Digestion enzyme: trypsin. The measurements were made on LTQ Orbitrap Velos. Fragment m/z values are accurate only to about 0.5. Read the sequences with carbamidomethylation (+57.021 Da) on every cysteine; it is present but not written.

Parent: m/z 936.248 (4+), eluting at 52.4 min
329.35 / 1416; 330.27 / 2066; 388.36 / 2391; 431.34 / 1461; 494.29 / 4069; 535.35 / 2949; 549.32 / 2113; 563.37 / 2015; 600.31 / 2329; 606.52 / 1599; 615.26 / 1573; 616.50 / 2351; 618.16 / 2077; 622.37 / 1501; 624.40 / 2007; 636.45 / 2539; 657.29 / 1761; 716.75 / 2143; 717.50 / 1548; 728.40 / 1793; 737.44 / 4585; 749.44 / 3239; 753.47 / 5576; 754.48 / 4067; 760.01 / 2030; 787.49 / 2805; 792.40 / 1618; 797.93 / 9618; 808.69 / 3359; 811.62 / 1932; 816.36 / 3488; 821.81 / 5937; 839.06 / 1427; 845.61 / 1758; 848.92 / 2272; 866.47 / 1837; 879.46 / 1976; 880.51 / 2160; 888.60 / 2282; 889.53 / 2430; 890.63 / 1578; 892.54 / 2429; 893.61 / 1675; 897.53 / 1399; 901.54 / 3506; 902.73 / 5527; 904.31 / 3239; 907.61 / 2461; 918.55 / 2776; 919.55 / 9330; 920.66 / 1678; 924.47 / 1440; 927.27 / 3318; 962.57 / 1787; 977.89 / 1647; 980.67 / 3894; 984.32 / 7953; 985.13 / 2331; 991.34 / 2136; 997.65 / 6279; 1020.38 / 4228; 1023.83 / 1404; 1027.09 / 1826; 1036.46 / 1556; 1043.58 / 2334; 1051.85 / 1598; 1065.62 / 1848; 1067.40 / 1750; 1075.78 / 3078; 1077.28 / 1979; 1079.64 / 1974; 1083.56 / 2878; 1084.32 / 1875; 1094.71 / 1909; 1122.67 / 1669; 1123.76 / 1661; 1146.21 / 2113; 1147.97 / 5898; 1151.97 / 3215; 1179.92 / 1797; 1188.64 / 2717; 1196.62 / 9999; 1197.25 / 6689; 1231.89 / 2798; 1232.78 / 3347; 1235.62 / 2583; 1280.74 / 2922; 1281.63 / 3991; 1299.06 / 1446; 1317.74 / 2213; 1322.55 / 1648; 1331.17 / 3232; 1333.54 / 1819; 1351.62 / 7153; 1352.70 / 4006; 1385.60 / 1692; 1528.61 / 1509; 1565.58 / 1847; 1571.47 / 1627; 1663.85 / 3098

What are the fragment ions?
y5 615.26
y6 728.40
y17++ 984.32
y19++ 1083.56
y20++ 1147.97
y21++ 1196.62
y21+++ 797.93
y22++ 1231.89
y22+++ 821.81
y27+++ 997.65
b5 624.40
b6 753.47
b11 1280.74
b12 1351.62
b16++ 888.60
b20++ 1079.64
b24++ 1322.55
b30++ 1663.85
b8-H2O 919.55
b16-H2O++ 879.46
b8-H2O isotope 920.66

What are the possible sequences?
1. LFISYEPSTLEAPQQAPALTDLTREELLAQIQR, very strong, 99%

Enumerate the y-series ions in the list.
y5, y6, y17, y19, y20, y21, y22 and y27.